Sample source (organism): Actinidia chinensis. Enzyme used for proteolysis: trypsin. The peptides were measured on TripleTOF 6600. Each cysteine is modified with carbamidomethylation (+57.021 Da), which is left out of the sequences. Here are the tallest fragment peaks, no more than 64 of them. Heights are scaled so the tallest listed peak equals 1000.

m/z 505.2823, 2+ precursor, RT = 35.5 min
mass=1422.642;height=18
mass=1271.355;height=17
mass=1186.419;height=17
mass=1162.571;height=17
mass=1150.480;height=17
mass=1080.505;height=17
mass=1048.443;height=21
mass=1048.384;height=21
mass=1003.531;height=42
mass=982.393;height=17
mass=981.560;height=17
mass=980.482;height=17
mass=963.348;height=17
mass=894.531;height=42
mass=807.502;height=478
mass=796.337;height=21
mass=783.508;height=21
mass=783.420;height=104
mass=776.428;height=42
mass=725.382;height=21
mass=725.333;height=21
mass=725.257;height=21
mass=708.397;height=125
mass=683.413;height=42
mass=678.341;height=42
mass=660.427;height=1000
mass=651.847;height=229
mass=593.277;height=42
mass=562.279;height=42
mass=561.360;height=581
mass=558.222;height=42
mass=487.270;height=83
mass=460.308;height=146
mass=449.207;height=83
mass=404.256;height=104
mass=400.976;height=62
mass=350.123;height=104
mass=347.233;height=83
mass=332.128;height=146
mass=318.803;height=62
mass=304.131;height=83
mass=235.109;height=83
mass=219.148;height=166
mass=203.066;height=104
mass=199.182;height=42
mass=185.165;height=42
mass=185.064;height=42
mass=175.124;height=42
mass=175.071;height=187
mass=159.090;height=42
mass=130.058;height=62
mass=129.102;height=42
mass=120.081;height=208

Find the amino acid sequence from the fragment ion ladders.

With a charge of 2+, the precursor at m/z 505.2823 amounts to 1008.550 Da as a neutral molecule.

We read the y series from the C-terminus, starting from water plus a proton (19.018):
y(n) 347.233: +328.215 = a gap that this step does not resolve
y(n) 460.308: +113.075 = L/I
y(n) 561.360: +101.052 = T
y(n) 660.427: +99.067 = V
y(n) 807.502: +147.075 = F
y(n) 894.531: +87.029 = S
Final y -> MH+: 115.03 = D

The b ladder begins at 1.007 (a proton) and is read from the N-terminus:
b2 203.066: +202.059 = perhaps A + M, or D + S (order unknown)
b4 449.207: +246.141 = perhaps F + V (order unknown)
b(n) 776.428: +327.221 = a gap that this step does not resolve
Remainder from the last b ion to MH+ minus water: 215.12 = perhaps K + S (order unknown)

The complement of y 347.233 lies 113.10 from b 776.428: L/I

The steps fix DSFVTLL[gap 215.12], where a mass stands for residues that they leave open. Mass does not tell L from I, so L stands for either.

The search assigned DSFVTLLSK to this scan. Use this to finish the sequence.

SK accounts for the 215.12 gap (calc. 215.127).
The peptide's calculated mass is 1008.549 Da.

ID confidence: 99%
Ion assignments: 120.081 immonium F; 129.102 y1-H2O; 175.071 a2; 203.066 b2; 235.109 internal-SF; 332.128 b3-H2O; 347.233 y3; 404.256 y7 2+; 449.207 b4; 460.308 y4; 561.360 y5; 660.427 y6; 776.428 b7; 807.502 y7; 894.531 y8